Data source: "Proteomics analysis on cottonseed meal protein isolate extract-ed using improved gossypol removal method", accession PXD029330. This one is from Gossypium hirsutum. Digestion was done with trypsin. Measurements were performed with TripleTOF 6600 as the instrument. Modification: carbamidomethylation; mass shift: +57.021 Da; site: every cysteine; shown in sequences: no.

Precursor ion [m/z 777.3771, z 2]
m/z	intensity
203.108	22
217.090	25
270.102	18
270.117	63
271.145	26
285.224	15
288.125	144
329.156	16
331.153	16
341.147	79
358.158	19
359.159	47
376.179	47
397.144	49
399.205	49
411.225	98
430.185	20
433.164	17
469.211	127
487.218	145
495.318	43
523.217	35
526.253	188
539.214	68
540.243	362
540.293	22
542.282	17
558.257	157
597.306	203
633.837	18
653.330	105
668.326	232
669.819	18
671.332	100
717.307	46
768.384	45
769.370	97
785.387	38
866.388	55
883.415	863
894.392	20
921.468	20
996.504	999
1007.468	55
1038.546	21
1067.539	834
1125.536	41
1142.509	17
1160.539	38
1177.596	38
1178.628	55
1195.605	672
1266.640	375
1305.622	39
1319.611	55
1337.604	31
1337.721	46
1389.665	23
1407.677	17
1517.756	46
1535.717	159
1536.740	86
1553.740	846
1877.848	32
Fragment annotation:
411.225	y3 +YTK
526.253	y4 +D
668.326	y6 +AA
769.370	y7 +T
883.415	y8 +N
996.504	y9 +L
1067.539	y10 +A
1195.605	y11 +Q
1266.640	y12 +A
359.159	b4
487.218	b5 +Q
558.257	b6 +A
671.332	b7 +L
785.387	b8 +N
376.179	y7-H2O^2
866.388	y8-NH3
1177.596	y11-H2O
1407.677	y14-NH3
341.147	b4-H2O
469.211	b5-H2O
540.243	b6-H2O
653.330	b7-H2O
1125.536	b12-H2O
768.384	parent-H2O^2
Rank 1: ESAAQALNTAADYTK
Posterior probability: 0.99
Could also be: n/a
PTMs: none | Formula: C65H104N18O26 | Theoretical neutral mass: 1552.7369 Da | Precursor error: +1.8 ppm | Cleavages seen: 9 of 14 | Precursor neutral mass: 1552.740 Da | Stretches of unproven order: E1-A3, Y13-K15